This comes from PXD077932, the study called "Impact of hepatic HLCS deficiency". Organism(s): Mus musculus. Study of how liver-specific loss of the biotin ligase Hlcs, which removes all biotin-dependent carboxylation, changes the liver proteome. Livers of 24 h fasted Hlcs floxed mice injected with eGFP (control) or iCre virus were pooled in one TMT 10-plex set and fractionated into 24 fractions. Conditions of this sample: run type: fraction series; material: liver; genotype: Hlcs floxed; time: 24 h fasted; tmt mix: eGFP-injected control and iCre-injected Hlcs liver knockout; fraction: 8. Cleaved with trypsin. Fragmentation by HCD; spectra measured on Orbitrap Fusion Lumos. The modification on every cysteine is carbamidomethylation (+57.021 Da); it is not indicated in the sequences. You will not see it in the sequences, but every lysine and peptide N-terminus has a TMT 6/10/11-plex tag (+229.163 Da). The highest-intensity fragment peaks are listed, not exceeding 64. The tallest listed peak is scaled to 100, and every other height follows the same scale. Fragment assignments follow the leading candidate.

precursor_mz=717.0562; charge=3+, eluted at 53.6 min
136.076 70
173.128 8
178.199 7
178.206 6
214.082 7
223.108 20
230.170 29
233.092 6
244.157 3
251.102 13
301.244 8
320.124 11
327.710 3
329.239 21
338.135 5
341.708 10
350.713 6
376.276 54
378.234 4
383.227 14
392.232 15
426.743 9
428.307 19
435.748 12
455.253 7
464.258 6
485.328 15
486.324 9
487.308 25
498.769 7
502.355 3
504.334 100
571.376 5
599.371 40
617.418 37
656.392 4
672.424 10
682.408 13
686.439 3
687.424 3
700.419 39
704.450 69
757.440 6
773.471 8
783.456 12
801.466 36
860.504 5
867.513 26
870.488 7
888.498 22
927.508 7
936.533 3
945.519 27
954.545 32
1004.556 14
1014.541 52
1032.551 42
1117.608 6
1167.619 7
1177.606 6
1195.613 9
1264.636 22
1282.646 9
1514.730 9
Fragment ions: y1 +K = 376.276 | y2 +Q = 504.334 | y3 +I = 617.418 | y4 +S = 704.450 | y5 +Y = 867.513 | y6 +S = 954.545 | y7 +Y = 1117.608 | b1 +V = 329.239 | b2 +V = 428.307 | b3 +G = 485.328 | b4 +N = 599.371 | b5 +T = 700.419 | b6 +T = 801.466 | b7 +S = 888.498 | b8 +G = 945.519 | b9 +S = 1032.551 | b10 +Y = 1195.613 | b11 +S = 1282.646 | y2-H2O = 486.324 | y2-NH3 = 487.308 | y2-NH3++ = 244.157 | y4-H2O = 686.439 | y4-NH3 = 687.424 | y6-H2O = 936.533 | b5-H2O = 682.408 | b6-H2O = 783.456 | b7-H2O = 870.488 | b8-H2O = 927.508 | b9-H2O = 1014.541 | b10-H2O = 1177.606 | b11-H2O = 1264.636 | b13-H2O = 1514.730 | a1 = 301.244 | a4 = 571.376 | a5 = 672.424 | a6 = 773.471 | a7 = 860.504 | a9 = 1004.556 | a10 = 1167.619 | int(SY-CO) = 223.108 | int(SY-H2O) = 233.092 | int(SY) = 251.102 | int(SYS-H2O) = 320.124 | int(SYS) = 338.135 | immonium Y = 136.076 | intact tag = 230.170
Possible sequences:
* VVGNTTSGSYSYSIQK	high
Theoretical neutral mass: 2148.1468 Da; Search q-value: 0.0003; Protein: Dimethylglycine dehydrogenase, mitochondrial (Dmgdh, Q9DBT9); Order not fixed by the main ion series: none